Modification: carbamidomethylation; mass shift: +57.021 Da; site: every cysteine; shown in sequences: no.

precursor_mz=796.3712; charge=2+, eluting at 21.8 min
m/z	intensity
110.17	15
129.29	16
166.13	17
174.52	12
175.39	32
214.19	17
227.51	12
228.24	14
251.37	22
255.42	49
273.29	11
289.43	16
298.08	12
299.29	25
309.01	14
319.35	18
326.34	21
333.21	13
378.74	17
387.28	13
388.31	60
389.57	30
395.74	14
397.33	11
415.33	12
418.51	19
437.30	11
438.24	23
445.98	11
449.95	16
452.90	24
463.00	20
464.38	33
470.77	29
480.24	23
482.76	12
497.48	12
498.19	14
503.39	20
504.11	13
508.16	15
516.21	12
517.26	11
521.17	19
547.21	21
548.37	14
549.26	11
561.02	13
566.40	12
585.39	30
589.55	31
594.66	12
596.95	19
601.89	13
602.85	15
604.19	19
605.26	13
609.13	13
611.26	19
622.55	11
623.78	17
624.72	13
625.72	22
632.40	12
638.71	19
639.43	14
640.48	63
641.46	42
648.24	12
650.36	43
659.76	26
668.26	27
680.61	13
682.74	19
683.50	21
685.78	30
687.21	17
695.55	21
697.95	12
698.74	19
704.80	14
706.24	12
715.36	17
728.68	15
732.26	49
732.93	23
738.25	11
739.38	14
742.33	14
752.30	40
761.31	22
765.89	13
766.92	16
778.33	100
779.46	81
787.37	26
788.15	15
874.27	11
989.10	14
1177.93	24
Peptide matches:
1) GGSAAATSN(+0.98)PHHDNVR (0.70)
2) GGSAAATSNPHHDNVR as its M+1 isotope (0.10)
3) other (0.20)
Fragment annotation under the best match:
- 640.48: y5
- 388.31: y3
- 255.42: b4-18
- 175.39: y1
- 589.55: y10(2+)
- 585.39: b8-18
- 326.34: b5-18
- 503.39: y4
- 110.17: immonium H
- 387.28: a6
- 415.33: b6
- 397.33: b6-18
- 273.29: b4

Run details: The sample derives from Mus musculus. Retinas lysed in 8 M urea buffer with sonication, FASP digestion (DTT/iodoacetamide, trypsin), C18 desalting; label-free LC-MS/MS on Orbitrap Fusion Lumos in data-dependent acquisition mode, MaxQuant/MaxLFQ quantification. Digestion protease: trypsin. Fragmentation: HCD; instrument: Orbitrap Fusion Lumos. Expect fragment mass errors of up to 0.5 m/z.